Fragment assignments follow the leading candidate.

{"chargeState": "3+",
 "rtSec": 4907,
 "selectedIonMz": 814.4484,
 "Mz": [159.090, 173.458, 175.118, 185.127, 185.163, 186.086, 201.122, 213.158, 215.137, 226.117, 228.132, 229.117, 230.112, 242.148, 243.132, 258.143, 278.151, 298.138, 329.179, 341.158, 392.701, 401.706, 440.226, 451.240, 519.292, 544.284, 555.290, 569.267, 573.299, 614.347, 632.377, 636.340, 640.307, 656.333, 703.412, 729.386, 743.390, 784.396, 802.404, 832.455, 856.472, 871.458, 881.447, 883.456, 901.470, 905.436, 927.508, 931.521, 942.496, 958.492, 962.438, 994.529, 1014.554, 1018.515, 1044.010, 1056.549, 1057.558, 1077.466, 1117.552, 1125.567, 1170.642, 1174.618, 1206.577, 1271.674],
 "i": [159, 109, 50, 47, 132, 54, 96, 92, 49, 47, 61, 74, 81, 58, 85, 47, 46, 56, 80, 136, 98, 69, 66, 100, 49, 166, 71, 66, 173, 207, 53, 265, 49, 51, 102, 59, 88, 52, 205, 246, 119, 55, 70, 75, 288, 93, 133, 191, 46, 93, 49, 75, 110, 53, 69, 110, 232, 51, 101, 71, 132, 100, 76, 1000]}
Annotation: 159.090 -> immonium W; 185.127 -> int(AL); 185.163 -> int(VI-CO); 201.122 -> int(VT); 213.158 -> int(VI); 228.132 -> int(QV); 229.117 -> int(VE); 230.112 -> int(TQ); 242.148 -> int(LQ); 258.143 -> int(GVT); 278.151 -> y2; 329.179 -> int(VTQ); 341.158 -> int(PGW); 440.226 -> int(PGWV); 519.292 -> y4; 555.290 -> b6-H2O; 569.267 -> int(PGWVE); 573.299 -> b6; 632.377 -> y5; 636.340 -> y11²⁺; 640.307 -> int(PGWVEA); 703.412 -> y6; 729.386 -> b8; 832.455 -> y7; 931.521 -> y8; 958.492 -> b10; 1057.558 -> b11; 1170.642 -> b12; 1174.618 -> y10; 1271.674 -> y11
Best hit: GVPATFGVTQVIPGWVEALQLMK
Match confidence: almost certain, 99%
Modifications: none | Chemical formula: C114H181N27O30S | Calculated mass: 2440.3188 Da | Mass error: +1.9 ppm | Intensity explained: 56% | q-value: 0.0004 | Stretches of unproven order: G1-F6, G7-V8, T9-Q10, G14-W15, Q20-L21, M22-K23

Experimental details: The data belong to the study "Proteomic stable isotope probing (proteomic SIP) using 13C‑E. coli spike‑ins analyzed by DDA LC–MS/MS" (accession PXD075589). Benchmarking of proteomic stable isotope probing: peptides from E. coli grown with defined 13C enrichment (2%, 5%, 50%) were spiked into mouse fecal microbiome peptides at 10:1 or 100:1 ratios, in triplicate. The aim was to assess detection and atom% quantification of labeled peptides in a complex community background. Experimental condition: organism: mouse gut microbiome with Escherichia coli spike-in; material: feces peptides spiked with E. coli peptides; treatment: 13C-labeled E. coli peptide spike-in; dose: 50 atom% 13C. Proteins were cut into peptides with trypsin. Acquisition: HCD on Orbitrap Fusion.